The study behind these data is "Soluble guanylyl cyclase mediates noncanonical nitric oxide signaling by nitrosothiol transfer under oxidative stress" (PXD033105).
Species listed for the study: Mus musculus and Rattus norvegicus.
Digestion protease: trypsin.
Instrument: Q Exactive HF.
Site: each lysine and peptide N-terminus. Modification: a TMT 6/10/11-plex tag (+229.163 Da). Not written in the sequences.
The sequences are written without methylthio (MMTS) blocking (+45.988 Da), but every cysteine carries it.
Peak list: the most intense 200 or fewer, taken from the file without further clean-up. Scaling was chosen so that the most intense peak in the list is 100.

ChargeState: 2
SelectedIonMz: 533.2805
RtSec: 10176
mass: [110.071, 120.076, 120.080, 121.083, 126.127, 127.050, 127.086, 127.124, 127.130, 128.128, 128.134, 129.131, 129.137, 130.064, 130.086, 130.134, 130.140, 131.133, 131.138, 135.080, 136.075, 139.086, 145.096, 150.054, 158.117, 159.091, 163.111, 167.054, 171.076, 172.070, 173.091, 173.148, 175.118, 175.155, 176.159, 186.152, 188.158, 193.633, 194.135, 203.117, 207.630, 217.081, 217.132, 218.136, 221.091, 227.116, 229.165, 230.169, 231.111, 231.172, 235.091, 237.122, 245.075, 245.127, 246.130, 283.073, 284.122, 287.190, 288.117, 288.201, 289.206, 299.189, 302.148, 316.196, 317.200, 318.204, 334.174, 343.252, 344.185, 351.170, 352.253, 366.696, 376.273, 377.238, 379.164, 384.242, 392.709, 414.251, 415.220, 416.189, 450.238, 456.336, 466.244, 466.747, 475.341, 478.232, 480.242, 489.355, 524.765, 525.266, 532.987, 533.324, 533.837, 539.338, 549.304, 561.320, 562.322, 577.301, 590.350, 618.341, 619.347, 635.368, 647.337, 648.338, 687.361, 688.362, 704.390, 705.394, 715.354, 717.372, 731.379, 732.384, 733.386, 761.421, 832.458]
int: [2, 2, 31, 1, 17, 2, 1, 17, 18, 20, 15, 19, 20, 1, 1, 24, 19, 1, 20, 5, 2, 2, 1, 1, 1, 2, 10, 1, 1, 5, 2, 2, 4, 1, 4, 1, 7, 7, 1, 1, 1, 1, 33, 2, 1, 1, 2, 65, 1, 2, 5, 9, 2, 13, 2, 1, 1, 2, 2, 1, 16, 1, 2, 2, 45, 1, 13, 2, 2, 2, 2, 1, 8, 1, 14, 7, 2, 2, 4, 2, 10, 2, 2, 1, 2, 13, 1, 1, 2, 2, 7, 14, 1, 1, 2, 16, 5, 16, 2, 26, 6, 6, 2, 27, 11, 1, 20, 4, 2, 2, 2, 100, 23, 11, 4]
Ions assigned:
ion	m/z
immonium F	120.08
immonium F 13C	121.08
reporter ion	126.13
reporter ion	127.12
reporter ion	127.13
reporter ion	128.13
reporter ion	128.13
reporter ion	129.13
reporter ion	129.14
reporter ion	130.13
reporter ion	130.14
reporter ion	131.13
reporter ion	131.14
internal-GN	172.07
internal-PF-CO	217.13
internal-PF-CO 13C	218.14
tag ion	230.17
tag ion 13C	231.17
y2	237.12
internal-PF	245.13
internal-PF 13C	246.13
a1	289.21
internal-PFG	302.15
b1	317.20
b1 13C	318.20
y3	334.17
b2	414.25
internal-PFGN	416.19
parent-NH3++	524.77
parent-NH3++ 13C	525.27
b3	561.32
b3 13C	562.32
a4	590.35
b4	618.34
b4 13C	619.35
a5	704.39
a5 13C	705.39
b5-NH3	715.35
b5	732.38
b5 13C	733.39
Interpretation: SPFGNPFA
Estimated confidence: 0.99
Modifications: only the fixed ones; Error: -2.8 ppm; Share of listed intensity explained: 70%; Bond coverage: 6 of 7; Measured neutral mass: 1064.546 Da; Order not fixed by the main ion series: F7-A8